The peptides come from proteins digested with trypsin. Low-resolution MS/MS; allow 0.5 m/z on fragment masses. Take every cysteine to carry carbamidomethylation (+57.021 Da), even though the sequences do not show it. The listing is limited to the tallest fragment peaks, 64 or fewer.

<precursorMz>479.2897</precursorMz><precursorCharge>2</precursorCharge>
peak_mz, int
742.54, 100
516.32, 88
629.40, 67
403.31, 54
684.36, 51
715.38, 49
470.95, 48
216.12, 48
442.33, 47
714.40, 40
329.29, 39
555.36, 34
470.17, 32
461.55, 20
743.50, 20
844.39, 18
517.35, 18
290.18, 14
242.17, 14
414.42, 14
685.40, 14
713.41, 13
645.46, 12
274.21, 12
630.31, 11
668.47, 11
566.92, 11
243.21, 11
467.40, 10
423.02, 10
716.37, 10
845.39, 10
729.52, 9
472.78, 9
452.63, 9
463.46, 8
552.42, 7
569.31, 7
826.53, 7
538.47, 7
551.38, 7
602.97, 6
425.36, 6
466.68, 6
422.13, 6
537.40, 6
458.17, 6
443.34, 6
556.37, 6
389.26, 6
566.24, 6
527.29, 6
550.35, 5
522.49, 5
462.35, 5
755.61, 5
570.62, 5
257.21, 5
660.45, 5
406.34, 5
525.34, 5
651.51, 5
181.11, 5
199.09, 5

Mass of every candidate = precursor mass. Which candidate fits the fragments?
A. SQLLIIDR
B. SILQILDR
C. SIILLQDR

A

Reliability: firm
Annotated peaks: 199.09 [b2-NH3], 216.12 [b2], 290.18 [y2], 329.29 [b3], 403.31 [y3], 425.36 [b4-NH3], 442.33 [b4], 443.34 [b4 13C], 470.17 [precursor-H2O++], 516.32 [y4], 517.35 [y4 13C], 537.40 [b5-H2O], 555.36 [b5], 556.37 [b5 13C], 629.40 [y5], 630.31 [y5 13C], 651.51 [b6-NH3], 668.47 [b6], 742.54 [y6], 743.50 [y6 13C]